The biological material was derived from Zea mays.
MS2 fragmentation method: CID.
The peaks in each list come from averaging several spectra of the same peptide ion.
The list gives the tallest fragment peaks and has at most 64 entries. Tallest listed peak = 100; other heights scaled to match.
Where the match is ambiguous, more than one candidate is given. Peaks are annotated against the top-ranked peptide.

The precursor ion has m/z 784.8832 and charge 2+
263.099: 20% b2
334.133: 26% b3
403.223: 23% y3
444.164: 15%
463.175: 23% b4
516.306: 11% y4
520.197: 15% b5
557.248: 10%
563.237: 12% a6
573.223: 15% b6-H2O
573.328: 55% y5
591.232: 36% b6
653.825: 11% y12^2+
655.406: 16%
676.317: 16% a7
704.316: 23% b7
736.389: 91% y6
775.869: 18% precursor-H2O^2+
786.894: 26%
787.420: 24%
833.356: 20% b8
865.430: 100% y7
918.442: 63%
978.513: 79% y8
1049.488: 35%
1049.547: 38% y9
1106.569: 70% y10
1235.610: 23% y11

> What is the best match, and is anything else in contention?
FDAEGALEYGIIDR, 99%

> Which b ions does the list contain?
b2, b3, b4, b5, b6, b7 and b8.

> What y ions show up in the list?
y3, y4, y5, y6, y7, y8, y9, y10, y11 and y12.

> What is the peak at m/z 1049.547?
The ion y9 accounts for m/z 1049.547: the last 9 residues (ALEYGIIDR), charge 1+.